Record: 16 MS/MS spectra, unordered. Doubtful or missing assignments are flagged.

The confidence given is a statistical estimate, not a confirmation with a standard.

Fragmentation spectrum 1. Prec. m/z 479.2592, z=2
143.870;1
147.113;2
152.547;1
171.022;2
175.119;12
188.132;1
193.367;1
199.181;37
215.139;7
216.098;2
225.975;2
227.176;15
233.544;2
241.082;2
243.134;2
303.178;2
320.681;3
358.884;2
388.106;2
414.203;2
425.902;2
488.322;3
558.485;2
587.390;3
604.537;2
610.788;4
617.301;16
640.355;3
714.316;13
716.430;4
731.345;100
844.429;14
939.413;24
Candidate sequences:
1. ILNGQEQR: 0.99
Formula: C39H68N14O14 | Bonds covered: 5 of 7 | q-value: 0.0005 | From protein: Structural maintenance of chromosomes flexible hinge domain-containing protein 1 (Smchd1, Q6P5D8)
Annotated peaks: 175.119 -> y1; 303.178 -> y2; 617.301 -> y5; 731.345 -> y6; 844.429 -> y7; 227.176 -> b2; 714.316 -> y6-NH3; 199.181 -> a2

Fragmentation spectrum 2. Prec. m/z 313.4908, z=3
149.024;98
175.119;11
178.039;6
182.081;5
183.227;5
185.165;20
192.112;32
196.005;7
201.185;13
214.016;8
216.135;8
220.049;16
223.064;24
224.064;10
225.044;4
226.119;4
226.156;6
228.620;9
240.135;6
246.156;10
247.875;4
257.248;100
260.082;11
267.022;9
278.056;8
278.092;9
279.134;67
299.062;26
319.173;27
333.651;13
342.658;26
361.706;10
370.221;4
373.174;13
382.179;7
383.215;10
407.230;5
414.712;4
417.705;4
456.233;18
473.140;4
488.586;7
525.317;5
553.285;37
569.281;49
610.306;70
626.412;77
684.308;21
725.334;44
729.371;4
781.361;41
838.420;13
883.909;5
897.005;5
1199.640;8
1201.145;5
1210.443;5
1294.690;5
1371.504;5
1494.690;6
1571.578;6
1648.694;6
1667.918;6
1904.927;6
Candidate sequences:
1. SKNDSKPY: 0.90
Formula: C40H63N11O15 | Bonds covered: 4 of 7 | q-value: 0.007
Annotated peaks: 182.081 -> y1; 279.134 -> y2; 407.230 -> y3; 216.135 -> b2; 417.705 -> y7-NH3^2

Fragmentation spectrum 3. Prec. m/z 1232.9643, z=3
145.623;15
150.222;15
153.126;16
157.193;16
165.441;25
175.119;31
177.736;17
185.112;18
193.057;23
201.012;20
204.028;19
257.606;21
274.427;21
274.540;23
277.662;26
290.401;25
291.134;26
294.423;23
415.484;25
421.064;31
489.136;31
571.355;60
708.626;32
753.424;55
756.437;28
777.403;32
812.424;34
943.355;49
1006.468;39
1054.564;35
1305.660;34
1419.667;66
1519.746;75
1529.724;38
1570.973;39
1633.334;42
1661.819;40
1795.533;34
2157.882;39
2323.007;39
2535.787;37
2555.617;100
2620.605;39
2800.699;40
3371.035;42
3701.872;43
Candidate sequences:
1. AQAALQAVNSVQSGNLALAASAAAVDAGMAM[Oxidation]AGQSPVLR: 0.35
2. AQAALQAVNSVQSGNLALAASAAAVDAGM[Oxidation]AMAGQSPVLR: 0.25
The doubt is over which residue is modified.
Annotated peaks (first sequence): 175.119 -> y1; 571.355 -> y5; 756.437 -> y7; 1419.667 -> y14; 753.424 -> b8

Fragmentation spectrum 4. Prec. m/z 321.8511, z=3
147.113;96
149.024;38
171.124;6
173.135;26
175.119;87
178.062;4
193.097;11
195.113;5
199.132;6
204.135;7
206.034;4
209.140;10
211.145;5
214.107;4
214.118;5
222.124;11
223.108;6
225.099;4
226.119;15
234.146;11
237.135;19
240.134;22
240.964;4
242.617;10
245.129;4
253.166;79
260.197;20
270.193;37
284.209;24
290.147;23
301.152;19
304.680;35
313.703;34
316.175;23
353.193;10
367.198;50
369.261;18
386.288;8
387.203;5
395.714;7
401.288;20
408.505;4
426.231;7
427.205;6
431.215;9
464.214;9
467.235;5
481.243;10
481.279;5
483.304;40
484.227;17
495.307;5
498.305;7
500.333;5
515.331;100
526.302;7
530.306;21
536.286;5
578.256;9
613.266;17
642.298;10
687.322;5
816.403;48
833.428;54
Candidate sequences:
1. LRVNNGYK: 0.95
Formula: C42H70N14O12 | Bonds covered: 5 of 7 | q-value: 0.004 | From protein: Eukaryotic translation initiation factor 2A (Eif2a, Q8BJW6)
Annotated peaks: 147.113 -> y1; 367.198 -> y3; 481.243 -> y4; 270.193 -> b2; 369.261 -> b3; 483.304 -> b4; 464.214 -> y4-NH3; 578.256 -> y5-NH3; 833.428 -> y7-NH3; 253.166 -> b2-NH3; 316.175 -> parent-NH3^3

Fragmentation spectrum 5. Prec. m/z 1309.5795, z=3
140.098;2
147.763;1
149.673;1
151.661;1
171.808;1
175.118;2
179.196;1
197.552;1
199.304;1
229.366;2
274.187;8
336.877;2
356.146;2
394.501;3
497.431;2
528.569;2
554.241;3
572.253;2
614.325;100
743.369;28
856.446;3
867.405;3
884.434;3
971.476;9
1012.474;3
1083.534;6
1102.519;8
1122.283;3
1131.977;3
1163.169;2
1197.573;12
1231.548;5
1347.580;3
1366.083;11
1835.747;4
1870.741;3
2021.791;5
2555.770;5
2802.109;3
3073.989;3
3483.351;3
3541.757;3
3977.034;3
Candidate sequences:
1. EELAELAQQANPEEIQLGEDEDEDEMDLEPNEVR: 0.90
Formula: C161H252N42O70S | Bonds covered: 12 of 33 | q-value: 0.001 | From protein: Pre-mRNA-splicing factor SYF1 (Xab2, Q9DCD2)
Annotated peaks: 175.118 -> y1; 274.187 -> y2; 614.325 -> y5; 743.369 -> y6; 856.446 -> y7; 971.476 -> y8; 1102.519 -> y9; 1231.548 -> y10; 572.253 -> b5; 884.434 -> b8; 1083.534 -> b10; 1197.573 -> b11; 554.241 -> b5-H2O; 867.405 -> b8-NH3; 356.146 -> int(PEE)

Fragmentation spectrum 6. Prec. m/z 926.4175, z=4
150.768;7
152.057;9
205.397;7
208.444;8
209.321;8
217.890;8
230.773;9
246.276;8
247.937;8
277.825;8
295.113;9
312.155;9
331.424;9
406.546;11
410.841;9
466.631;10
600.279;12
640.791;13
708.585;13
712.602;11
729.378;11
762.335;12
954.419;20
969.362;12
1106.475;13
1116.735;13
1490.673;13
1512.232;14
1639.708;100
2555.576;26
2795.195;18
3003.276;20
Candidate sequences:
1. APGEQDGDALPLGSSVDILATDDPDFTQDDQQDTR: 0.60
Annotated peaks: 762.335 -> y6; 1106.475 -> y9; 954.419 -> b10

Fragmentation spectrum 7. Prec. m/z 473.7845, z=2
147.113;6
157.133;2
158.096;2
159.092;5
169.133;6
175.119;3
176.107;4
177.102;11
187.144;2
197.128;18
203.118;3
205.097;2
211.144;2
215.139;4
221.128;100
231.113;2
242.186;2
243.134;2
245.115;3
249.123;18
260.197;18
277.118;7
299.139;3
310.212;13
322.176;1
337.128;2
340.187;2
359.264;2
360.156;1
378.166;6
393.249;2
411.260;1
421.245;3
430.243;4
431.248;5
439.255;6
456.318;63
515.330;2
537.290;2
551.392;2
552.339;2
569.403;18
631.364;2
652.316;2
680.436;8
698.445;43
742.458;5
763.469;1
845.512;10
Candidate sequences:
1. TFEIPVIK: 0.99
Formula: C46H75N9O12 | Bonds covered: 7 of 7 | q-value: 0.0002 | From protein: Antiviral innate immune response receptor RIG-I (Rigi, Q6Q899)
Annotated peaks: 147.113 -> y1; 260.197 -> y2; 359.264 -> y3; 456.318 -> y4; 569.403 -> y5; 698.445 -> y6; 845.512 -> y7; 249.123 -> b2; 378.166 -> b3; 242.186 -> y2-H2O; 680.436 -> y6-H2O; 231.113 -> b2-H2O; 360.156 -> b3-H2O; 221.128 -> a2; 169.133 -> int(PV-CO); 197.128 -> int(PV); 211.144 -> int(IP); 215.139 -> int(EI-CO); 243.134 -> int(EI); 277.118 -> int(FE); 310.212 -> int(IPV); 322.176 -> int(EIP-H2O); 340.187 -> int(EIP); 439.255 -> int(EIPV)

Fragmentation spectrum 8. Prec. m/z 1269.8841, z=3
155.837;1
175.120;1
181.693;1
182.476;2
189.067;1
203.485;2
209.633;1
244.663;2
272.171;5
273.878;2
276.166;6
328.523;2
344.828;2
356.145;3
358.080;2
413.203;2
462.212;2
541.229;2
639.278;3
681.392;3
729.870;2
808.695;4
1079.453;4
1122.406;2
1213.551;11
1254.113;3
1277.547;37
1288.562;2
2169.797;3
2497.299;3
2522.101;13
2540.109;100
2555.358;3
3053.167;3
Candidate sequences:
1. EDQPEEFTATSGYTQSTIEISSEPTPMDEM[Oxidation]STPR: 0.35
2. EDQPEEFTATSGYTQSTIEISSEPTPM[Oxidation]DEMSTPR: 0.25
The doubt is over which residue is modified.
Annotated peaks (first sequence): 175.120 -> y1; 272.171 -> y2; 1079.453 -> y9; 1277.547 -> y11; 639.278 -> y11^2; 1213.551 -> y11-CH4SO; 356.145 -> int(PEE)

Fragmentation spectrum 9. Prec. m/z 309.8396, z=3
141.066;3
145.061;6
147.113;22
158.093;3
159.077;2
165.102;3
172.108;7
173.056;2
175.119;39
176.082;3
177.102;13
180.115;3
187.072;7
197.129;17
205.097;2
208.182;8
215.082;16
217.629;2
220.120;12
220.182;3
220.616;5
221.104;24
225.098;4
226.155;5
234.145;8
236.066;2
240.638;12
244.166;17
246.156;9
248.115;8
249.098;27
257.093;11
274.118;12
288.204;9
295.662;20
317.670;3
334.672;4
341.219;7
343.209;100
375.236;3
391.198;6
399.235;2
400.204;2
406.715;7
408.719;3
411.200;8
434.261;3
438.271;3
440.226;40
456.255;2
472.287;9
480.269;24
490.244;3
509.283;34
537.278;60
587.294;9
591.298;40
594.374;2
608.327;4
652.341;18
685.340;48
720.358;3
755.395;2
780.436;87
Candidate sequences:
1. FGERPPPK: 0.99
Formula: C43H66N12O11 | Bonds covered: 7 of 7 | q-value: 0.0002 | From protein: Recombining binding protein suppressor of hairless (Rbpj, P31266)
Annotated peaks: 147.113 -> y1; 244.166 -> y2; 341.219 -> y3; 438.271 -> y4; 594.374 -> y5; 780.436 -> y7; 205.097 -> b2; 490.244 -> b4; 587.294 -> b5; 226.155 -> y2-H2O; 177.102 -> a2

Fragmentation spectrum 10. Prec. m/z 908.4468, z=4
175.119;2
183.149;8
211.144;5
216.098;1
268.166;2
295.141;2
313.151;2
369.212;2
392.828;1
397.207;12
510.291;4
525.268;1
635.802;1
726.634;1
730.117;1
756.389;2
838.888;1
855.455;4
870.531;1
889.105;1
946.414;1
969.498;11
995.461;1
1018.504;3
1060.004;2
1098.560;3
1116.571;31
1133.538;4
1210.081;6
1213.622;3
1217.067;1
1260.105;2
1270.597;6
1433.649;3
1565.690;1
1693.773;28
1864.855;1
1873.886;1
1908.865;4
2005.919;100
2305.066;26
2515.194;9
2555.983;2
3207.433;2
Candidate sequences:
1. TPITQGTGVNFPIGEIPSQPYYHDMNSGVNLQR: 0.90
Formula: C160H244N44O51S | Bonds covered: 15 of 32 | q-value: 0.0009 | From protein: Nuclear factor 1 B-type (Nfib, P97863)
Annotated peaks: 175.119 -> y1; 1018.504 -> y9; 1133.538 -> y10; 1270.597 -> y11; 635.802 -> y11^2; 1433.649 -> y12; 1693.773 -> y14; 1908.865 -> y16; 2005.919 -> y17; 1060.004 -> y18^2; 2305.066 -> y20; 2515.194 -> y22; 756.389 -> b8; 855.455 -> b9; 969.498 -> b10; 1116.571 -> b11; 1213.622 -> b12; 1098.560 -> b11-H2O; 183.149 -> int(PI-CO); 211.144 -> int(PI); 216.098 -> int(SQ); 268.166 -> int(PIG); 295.141 -> int(PSQ-H2O); 313.151 -> int(PSQ); 397.207 -> int(PIGE); 510.291 -> int(PIGEI)

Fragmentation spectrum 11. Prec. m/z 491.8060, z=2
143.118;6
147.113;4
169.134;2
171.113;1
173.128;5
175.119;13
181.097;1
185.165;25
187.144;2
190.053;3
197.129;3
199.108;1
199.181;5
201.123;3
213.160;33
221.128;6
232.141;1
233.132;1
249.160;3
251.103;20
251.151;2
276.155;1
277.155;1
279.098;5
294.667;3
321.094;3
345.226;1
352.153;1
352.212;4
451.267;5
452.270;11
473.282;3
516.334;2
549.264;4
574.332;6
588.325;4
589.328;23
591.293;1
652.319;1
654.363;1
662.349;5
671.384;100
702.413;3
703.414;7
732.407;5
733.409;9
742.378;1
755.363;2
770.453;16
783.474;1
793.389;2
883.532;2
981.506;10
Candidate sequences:
1. VLVPTQIGR: 0.99
Formula: C44H79N13O12 | Bonds covered: 8 of 8 | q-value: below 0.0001 | From protein: RIKEN cDNA 2410002F23 gene (2410002F23Rik, Q3TE80)
Annotated peaks: 175.119 -> y1; 232.141 -> y2; 345.226 -> y3; 473.282 -> y4; 574.332 -> y5; 671.384 -> y6; 770.453 -> y7; 883.532 -> y8; 213.160 -> b2; 654.363 -> y6-NH3; 185.165 -> a2; 143.118 -> int(IG-CO); 169.134 -> int(VP-CO); 171.113 -> int(IG); 181.097 -> int(PT-H2O); 197.129 -> int(VP); 199.108 -> int(PT)

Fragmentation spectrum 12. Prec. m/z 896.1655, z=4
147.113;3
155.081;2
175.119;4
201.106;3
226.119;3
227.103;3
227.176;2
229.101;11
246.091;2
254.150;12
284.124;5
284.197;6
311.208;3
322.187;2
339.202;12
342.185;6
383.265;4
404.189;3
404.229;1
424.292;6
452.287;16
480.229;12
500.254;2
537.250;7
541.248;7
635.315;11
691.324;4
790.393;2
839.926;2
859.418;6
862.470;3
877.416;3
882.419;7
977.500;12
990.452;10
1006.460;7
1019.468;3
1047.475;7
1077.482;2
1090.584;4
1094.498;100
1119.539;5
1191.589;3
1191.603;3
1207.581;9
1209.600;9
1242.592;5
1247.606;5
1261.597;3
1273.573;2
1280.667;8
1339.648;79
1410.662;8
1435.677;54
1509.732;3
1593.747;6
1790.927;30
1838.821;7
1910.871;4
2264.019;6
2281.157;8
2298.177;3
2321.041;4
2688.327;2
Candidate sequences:
1. GTIPGPPMGPGPAMGPEGAANMGTPMIPDNGAVHNDR: 0.90
Formula: C150H237N45O49S4 | Bonds covered: 12 of 36 | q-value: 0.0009 | From protein: Paraspeckle component 1 (Pspc1, Q8R326)
Annotated peaks: 175.119 -> y1; 404.189 -> y3; 541.248 -> y4; 882.419 -> y8; 1094.498 -> y10; 1207.581 -> y11; 1435.677 -> y13; 1593.747 -> y15; 1838.821 -> y17; 1019.468 -> y20^2; 2264.019 -> y22; 2321.041 -> y23; 1261.597 -> b14; 1077.482 -> y10-NH3; 254.150 -> b3-H2O; 790.393 -> b9-H2O; 226.119 -> int(GPA); 284.124 -> int(GPE); 342.185 -> int(PMI); 480.229 -> int(PGPPM); 537.250 -> int(PGPPMG)

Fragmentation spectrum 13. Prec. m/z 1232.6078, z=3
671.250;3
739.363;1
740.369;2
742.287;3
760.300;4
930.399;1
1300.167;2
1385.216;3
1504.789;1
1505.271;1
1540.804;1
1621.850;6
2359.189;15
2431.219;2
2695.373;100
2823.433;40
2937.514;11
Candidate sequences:
1. EEETEAAIGAPPAAPEGPETKPVLMPLTEGPGAEGPR: 0.60
Annotated peaks: 740.369 -> y8; 2359.189 -> y23; 2695.373 -> y27; 2823.433 -> y29; 760.300 -> b7; 930.399 -> b9; 671.250 -> b6-H2O; 742.287 -> b7-H2O

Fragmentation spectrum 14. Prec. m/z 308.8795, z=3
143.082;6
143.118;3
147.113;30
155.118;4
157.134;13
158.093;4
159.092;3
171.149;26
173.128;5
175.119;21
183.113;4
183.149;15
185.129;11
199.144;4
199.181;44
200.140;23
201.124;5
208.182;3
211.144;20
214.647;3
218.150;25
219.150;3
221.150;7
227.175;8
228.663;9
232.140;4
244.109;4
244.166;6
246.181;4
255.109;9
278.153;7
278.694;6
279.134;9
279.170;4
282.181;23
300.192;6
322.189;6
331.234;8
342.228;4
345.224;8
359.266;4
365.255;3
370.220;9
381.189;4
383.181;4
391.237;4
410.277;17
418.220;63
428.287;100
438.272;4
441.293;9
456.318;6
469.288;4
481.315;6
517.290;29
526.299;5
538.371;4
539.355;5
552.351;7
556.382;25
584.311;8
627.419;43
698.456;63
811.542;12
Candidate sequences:
1. LLAAKPLAK: 0.99
Formula: C44H81N11O10 | Bonds covered: 8 of 8 | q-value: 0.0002 | From protein: Procollagen galactosyltransferase 1 (Colgalt1, Q8K297)
Annotated peaks: 147.113 -> y1; 218.150 -> y2; 331.234 -> y3; 428.287 -> y4; 214.647 -> y4^2; 556.382 -> y5; 278.694 -> y5^2; 627.419 -> y6; 698.456 -> y7; 811.542 -> y8; 227.175 -> b2; 200.140 -> y2-H2O; 201.124 -> y2-NH3; 410.277 -> y4-H2O; 539.355 -> y5-NH3; 199.181 -> a2; 143.082 -> int(AA); 157.134 -> int(LA-CO); 183.149 -> int(PL-CO); 185.129 -> int(LA); 211.144 -> int(PL); 282.181 -> int(PLA)

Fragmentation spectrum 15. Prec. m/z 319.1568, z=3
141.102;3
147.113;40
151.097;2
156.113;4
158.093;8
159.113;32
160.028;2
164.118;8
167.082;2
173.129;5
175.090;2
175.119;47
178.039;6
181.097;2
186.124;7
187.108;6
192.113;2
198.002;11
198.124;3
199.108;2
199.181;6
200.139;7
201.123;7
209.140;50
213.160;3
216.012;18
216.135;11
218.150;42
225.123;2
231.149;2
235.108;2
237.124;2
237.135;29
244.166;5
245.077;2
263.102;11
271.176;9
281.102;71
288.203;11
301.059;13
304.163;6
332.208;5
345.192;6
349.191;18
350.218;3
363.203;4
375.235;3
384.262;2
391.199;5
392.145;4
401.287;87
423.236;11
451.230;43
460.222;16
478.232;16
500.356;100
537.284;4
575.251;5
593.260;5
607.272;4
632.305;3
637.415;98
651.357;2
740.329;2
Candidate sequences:
1. SKFDEMAK: 0.99
Formula: C41H66N10O14S | Bonds covered: 6 of 7 | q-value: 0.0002 | From protein: High mobility group protein B3 (Hmgb3, O54879)
Annotated peaks: 147.113 -> y1; 218.150 -> y2; 349.191 -> y3; 593.260 -> y5; 740.329 -> y6; 216.135 -> b2; 363.203 -> b3; 478.232 -> b4; 607.272 -> b5; 200.139 -> y2-H2O; 201.123 -> y2-NH3; 575.251 -> y5-H2O; 198.124 -> b2-H2O; 199.108 -> b2-NH3; 345.192 -> b3-H2O; 460.222 -> b4-H2O

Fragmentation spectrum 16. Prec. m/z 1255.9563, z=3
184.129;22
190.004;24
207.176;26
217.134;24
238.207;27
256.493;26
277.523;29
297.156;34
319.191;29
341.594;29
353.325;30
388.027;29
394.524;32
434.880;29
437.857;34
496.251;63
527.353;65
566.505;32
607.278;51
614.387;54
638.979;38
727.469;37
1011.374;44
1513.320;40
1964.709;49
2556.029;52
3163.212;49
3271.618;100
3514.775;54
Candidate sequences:
1. AQPGAAPGLYQQSAEGSSGQSTATNSQSYTIISPAVLK: 0.60
Annotated peaks: 527.353 -> y5; 614.387 -> y6; 727.469 -> y7; 297.156 -> b3; 496.251 -> b6

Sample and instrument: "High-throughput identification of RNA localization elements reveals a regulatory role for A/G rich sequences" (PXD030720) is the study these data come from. Species: Mus musculus. Digestion was done with trypsin. The instrument used was Q Exactive HF. Note that fragments of known charge are reported as if singly charged.